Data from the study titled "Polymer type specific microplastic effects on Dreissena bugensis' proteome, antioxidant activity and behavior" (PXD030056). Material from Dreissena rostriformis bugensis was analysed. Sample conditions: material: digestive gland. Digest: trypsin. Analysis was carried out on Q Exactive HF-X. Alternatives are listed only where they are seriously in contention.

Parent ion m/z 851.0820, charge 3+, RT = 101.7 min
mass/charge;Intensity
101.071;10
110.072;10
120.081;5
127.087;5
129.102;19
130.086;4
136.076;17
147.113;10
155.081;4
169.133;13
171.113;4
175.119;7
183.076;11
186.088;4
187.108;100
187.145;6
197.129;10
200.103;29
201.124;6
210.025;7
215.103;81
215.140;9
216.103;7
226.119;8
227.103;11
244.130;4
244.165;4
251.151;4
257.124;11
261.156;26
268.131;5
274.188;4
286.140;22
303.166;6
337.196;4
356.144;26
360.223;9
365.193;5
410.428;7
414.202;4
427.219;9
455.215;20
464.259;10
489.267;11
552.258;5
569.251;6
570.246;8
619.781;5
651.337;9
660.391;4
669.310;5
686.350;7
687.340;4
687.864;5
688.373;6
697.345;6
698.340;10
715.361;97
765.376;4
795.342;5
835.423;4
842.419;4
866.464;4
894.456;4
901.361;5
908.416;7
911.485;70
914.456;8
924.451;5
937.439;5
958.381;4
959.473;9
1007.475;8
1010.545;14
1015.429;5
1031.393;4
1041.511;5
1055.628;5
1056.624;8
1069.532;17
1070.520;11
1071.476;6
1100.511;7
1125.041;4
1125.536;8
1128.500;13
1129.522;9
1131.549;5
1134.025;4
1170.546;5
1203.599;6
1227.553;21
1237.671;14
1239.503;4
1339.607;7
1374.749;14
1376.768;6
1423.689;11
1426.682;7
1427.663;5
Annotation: 101.071 [immonium Q]; 110.072 [immonium H]; 129.102 [y1-18]; 130.086 [y1-17]; 136.076 [immonium Y]; 147.113 [y1]; 169.133 [internal VP-28]; 171.113 [internal VA]; 186.088 [internal QG]; 187.108 [a2]; 197.129 [internal VP]; 200.103 [internal AQ]; 215.103 [b2]; 227.103 [internal PE]; 244.130 [y2-17]; 251.151 [internal IH]; 257.124 [internal AQG]; 261.156 [y2]; 268.131 [b3-18]; 286.140 [b3]; 356.144 [internal PEE]; 360.223 [y3]; 365.193 [internal IHGG]; 414.202 [b4]; 455.215 [internal VPEE]; 489.267 [y4]; 651.337 [internal PVPEEV]; 687.864 [y13^2]; 697.345 [y6-18]; 698.340 [y6-17]; 715.361 [y6]; 866.464 [y16^2]; 894.456 [y8-17]; 911.485 [y8]; 959.473 [y18^2]; 1010.545 [y9]; 1069.532 [y20^2]; 1125.041 [y21-17^2]; 1125.536 [y21-17^2+i]; 1237.671 [y12]; 1374.749 [y13]
Match: DVAQGYADDEIHGGLVPVPEEVNK
Certainty: 99%
Modified residues: none; Theoretical neutral mass: 2550.2238 Da; Intensity explained: 66%; Bonds covered: 14 of 23; Precursor neutral mass: 2550.224 Da